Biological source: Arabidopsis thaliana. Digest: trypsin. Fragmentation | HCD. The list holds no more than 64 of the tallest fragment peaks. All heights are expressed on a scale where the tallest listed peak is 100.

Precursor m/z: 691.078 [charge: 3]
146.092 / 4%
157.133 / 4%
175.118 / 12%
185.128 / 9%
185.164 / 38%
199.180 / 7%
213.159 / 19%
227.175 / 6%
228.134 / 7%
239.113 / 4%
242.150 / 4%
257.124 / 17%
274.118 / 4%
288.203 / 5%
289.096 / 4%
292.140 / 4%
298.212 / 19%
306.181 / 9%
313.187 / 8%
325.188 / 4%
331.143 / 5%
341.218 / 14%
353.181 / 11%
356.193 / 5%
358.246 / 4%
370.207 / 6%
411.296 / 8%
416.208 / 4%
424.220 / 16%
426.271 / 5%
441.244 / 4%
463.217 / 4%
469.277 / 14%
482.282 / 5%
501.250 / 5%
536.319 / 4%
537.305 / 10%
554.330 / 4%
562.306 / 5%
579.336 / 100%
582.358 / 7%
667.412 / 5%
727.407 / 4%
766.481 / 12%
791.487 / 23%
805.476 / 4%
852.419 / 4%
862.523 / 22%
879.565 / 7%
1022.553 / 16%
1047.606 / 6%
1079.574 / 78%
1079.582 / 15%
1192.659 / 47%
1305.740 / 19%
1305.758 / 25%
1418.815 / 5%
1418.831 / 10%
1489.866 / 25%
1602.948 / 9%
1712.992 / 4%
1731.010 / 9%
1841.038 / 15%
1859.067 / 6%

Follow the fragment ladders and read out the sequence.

The precursor is at m/z 691.078, its charge is 3+, and its neutral mass is 2070.212 Da.

Beginning at water plus a proton (19.018), read the y ions from the C-terminus:
y1 175.118: +156.100 = R
y2 288.203: +113.085 = L/I
y3 482.282: +194.079 = H(+57.02)
y4 579.336: +97.054 = P
y6 791.487: +212.151 = a gap consistent with L/I + V
y7 862.523: +71.036 = A
y8 1022.553: +160.030 = C(+57.02)
y9 1079.574: +57.021 = G
y10 1192.659: +113.085 = L/I
y11 1305.740: +113.081 = L/I
y12 1418.831: +113.091 = L/I
y13 1489.866: +71.035 = A
y14 1602.948: +113.082 = L/I
y15 1731.010: +128.062 = Q
y16 1859.067: +128.057 = Q
Mass difference, last y ion to MH+: 212.15 = a gap consistent with L/I + V

b-ion series, N-terminus onward, starting at 1.007 (a proton):
b2 213.159: +212.152 = a gap consistent with L/I + V
b3 341.218: +128.059 = Q
b4 469.277: +128.059 = Q
b5 582.358: +113.081 = L/I
b7 766.481: +184.123 = a gap consistent with A + L/I
b8 879.565: +113.084 = L/I

Partial sequence: (212.152 Da)QQLALLLGC[+57.0215]A(212.151 Da)PH[+57.0215]LR. L stands for leucine or isoleucine, which have the same mass.

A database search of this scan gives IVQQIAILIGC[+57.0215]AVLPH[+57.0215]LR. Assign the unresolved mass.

212.152 = IV (calculated 212.152)
212.151 = VL (calculated 212.152)
Whole peptide: calculated 2070.214 Da, measured 2070.212.

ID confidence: 90%
Assignments: 175.118 y1; 288.203 y2; 482.282 y3; 579.336 y4; 791.487 y6; 862.523 y7; 1022.553 y8; 1079.574 y9; 1192.659 y10; 1305.740 y11; 1418.831 y12; 1489.866 y13; 1602.948 y14; 1731.010 y15; 1859.067 y16; 213.159 b2; 341.218 b3; 469.277 b4; 582.358 b5; 766.481 b7; 879.565 b8; 562.306 y4-NH3; 185.164 a2; 157.133 int IA-CO; 185.128 int IA; 199.180 int IL-CO; 227.175 int IL; 228.134 int VQ; 242.150 int QI; 257.124 int QQ; 289.096 int GC[+57.0215]A; 292.140 int PH[+57.0215]; 298.212 int IAI; 313.187 int QIA; 331.143 int IGC[+57.0215]; 356.193 int VQQ; 370.207 int QQI; 411.296 int IAIL; 426.271 int QIAI; 441.244 int QQIA